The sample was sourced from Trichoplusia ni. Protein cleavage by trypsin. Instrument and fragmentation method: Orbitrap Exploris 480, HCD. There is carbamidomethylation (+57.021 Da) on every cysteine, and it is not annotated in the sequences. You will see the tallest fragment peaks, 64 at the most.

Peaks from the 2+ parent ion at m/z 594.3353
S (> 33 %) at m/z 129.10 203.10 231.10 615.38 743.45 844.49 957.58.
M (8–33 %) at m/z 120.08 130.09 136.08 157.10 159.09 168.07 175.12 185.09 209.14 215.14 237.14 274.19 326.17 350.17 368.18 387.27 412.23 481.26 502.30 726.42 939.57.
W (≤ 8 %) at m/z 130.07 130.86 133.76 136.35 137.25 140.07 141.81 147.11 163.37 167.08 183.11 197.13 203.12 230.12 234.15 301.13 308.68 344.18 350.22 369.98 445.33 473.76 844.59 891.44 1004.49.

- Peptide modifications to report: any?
  Negative.

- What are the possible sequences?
  1. TELTQIDLVR (confidence 99%)

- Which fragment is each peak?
  175.12 → y1+
197.13 → int. LT-H2O
203.10 → a2+
215.14 → int. LT
230.12 → int. TQ
231.10 → b2+
274.19 → y2+
326.17 → b3-H2O+
344.18 → b3+
387.27 → y3+
502.30 → y4+
615.38 → y5+
726.42 → y6-NH3+
743.45 → y6+
844.49 → y7+
939.57 → y8-H2O+
957.58 → y8+

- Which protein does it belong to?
  Uncharacterized protein LOC113498483 isoform X4 (LOC113498483, A0A7E5W1A3), residues 16 to 25.

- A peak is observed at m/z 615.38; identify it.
  Assignment for m/z 615.38: y5+, i.e. the last 5 residues (IDLVR), charge 1+.

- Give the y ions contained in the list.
  y1, y2, y3, y4, y5, y6, y7 and y8.

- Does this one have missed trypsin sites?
  No missed cleavages.